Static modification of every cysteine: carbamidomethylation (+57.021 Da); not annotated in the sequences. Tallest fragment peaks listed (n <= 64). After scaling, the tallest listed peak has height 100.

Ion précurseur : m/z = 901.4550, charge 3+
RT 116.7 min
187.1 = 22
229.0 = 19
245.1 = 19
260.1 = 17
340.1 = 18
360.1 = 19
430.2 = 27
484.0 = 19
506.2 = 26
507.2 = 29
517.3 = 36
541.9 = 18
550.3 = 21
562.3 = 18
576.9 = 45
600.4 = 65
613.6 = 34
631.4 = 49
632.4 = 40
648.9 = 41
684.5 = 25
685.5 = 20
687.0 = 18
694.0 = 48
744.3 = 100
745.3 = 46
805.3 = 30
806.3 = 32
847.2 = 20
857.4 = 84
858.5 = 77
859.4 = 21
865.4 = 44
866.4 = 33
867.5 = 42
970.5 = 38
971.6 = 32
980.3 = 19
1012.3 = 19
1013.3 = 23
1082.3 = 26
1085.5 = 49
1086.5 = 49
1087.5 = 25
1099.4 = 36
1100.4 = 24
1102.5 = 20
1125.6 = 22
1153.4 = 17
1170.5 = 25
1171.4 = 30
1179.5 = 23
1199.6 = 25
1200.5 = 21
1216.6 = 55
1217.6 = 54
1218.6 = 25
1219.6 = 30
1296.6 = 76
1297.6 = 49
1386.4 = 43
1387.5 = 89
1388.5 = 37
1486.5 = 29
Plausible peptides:
#1 EGYRPFDFSATDVMDIIINSGLIK picked at isotope +1, probability 70%
#2 EGYRPFDFSATDVMDIIIN[+0.9840]SGLIK, probability 15%
Taxon: Homo sapiens
Observed mass: 2701.343 Da (M+1 peak)
Interpreted peaks, taking the likeliest candidate: 260.1 [y(2) +IK] | 430.2 [y(4) +GL] | 517.3 [y(5) +S] | 631.4 [y(6) +N] | 744.3 [y(7) +I] | 857.4 [y(8) +I] | 970.5 [y(9) +I] | 1085.5 [y(10) +D] | 1216.6 [y(11) +M] | 506.2 [b(4)] | 865.4 [b(7) +PFD] | 1012.3 [b(8) +F] | 507.2 [b(8)^2] | 1099.4 [b(9) +S] | 550.3 [b(9)^2] | 1170.5 [b(10) +A] | 1386.4 [b(12) +TD] | 694.0 [b(12)^2] | 1199.6 [y(11)-NH3] | 847.2 [b(7)-H2O] | 1082.3 [b(9)-NH3] | 1153.4 [b(10)-NH3] | 187.1 [y(3)^2 or b(2)] | 745.3 [y(7)+i] | 1100.4 [b(9)+i] | 1200.5 [y(11)-NH3+i]

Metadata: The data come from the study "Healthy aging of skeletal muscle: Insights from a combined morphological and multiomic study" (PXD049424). The material is from Homo sapiens. The sample: material: skeletal muscle biopsy; clinical group: healthy (no neuromuscular disorder); extract: whole tissue protein lysate, tryptic digest. Digestion was done with trypsin. MS2 spectra: HCD, acquired on Orbitrap Fusion Lumos. MS2 resolution: low (0.5 m/z tolerance).